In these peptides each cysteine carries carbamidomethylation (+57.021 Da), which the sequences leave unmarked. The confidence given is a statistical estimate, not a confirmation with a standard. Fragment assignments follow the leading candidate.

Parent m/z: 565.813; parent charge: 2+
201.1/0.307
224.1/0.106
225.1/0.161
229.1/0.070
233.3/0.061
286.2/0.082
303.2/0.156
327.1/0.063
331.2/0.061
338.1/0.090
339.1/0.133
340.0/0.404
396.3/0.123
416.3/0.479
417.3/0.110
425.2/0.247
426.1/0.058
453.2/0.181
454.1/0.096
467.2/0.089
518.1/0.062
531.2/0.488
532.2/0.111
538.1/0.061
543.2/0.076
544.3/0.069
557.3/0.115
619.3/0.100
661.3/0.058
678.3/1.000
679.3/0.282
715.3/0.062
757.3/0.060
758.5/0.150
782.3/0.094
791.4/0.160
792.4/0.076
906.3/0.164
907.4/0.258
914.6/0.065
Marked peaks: {"b2": 225.1, "y2-NH3": 286.2, "y2": 303.2, "b3": 340.0, "y6²⁺": 396.3, "y3": 416.3, "y3 iso1": 417.3, "a4": 425.2, "b4": 453.2, "y4": 531.2, "y4 iso1": 532.2, "y5-NH3": 661.3, "y5": 678.3, "y5 iso1": 679.3, "b6": 715.3, "y6": 791.4, "y6 iso1": 792.4, "y7": 906.3}
Suggested sequence: (pyro)-QIDIFDIKR
Assignment confidence: very strong
PTMs: cyclisation to pyroglutamate on the N-terminus | Elemental formula: C52H83N13O15 | Monoisotopic mass: 1129.6132 Da | Bonds covered: 6 of 8 | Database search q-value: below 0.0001 | From protein: Immunity protein YqcF (yqcF, P45941) | Position in protein: 180-188 | Species: Bacillus subtilis | Stretches of unproven order: Q1-I2, K8-R9

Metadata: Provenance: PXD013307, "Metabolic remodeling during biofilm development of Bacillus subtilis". Sample: Bacillus subtilis subsp. subtilis NCIB 3610 = ATCC 6051 = DSM 10. The sample: strain: NCIB 3610; material: pellicle biofilm cells; time: 28 h. Digestion was done with trypsin. Fragmentation used: HCD. Fragment m/z values are accurate only to about 0.5.